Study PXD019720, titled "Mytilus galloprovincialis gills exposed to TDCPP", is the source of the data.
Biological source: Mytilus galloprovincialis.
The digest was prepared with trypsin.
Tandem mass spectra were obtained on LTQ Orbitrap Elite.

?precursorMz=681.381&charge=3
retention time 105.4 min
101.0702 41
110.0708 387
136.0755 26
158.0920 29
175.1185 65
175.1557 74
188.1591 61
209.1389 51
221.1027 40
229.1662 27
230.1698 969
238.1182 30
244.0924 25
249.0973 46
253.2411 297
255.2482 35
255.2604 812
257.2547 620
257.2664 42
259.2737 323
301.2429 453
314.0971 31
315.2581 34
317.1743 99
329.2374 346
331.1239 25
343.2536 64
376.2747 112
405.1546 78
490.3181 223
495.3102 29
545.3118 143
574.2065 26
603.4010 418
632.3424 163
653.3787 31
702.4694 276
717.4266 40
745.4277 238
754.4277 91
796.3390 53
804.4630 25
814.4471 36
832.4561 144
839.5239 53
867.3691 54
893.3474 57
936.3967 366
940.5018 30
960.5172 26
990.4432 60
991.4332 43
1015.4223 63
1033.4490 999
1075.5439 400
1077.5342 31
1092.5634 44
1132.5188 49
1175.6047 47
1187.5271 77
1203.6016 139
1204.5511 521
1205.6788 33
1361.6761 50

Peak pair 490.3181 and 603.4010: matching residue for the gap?
The distance between the peaks is 113.0829, which fits the residue mass of leucine or isoleucine (L/I), 113.0841.

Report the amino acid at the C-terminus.
Lysine, symbol K.

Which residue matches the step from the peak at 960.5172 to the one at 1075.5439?
Delta = 115.0267; match: aspartate (D) (residue mass 115.0269).

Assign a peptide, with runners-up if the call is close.
(tmt)-LSDSLSQDQHVINK(tmt)
Match confidence: 99%

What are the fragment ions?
{"101.0702": "immonium Q", "110.0708": "immonium H", "230.1698": "tag ion", "315.2581": "a1", "331.1239": "internal SQD", "343.2536": "b1", "376.2747": "y1", "490.3181": "y2", "545.3118": "b3", "603.4010": "y3", "632.3424": "b4", "702.4694": "y4", "745.4277": "b5", "804.4630": "a6", "814.4471": "b6-H2O", "832.4561": "b6", "839.5239": "y5", "960.5172": "b7", "1075.5439": "b8", "1175.6047": "a9", "1203.6016": "b9"}

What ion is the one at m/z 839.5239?
Assignment for m/z 839.5239: y5, i.e. the last 5 residues (HVINK), charge 1+.

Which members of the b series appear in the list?
b1, b3, b4, b5, b6, b7, b8 and b9.

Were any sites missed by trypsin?
No site was missed.

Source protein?
ODAD1 central coiled coil region domain-containing protein (MGAL_10B011298, A0A8B6CX54), residues 63 to 76.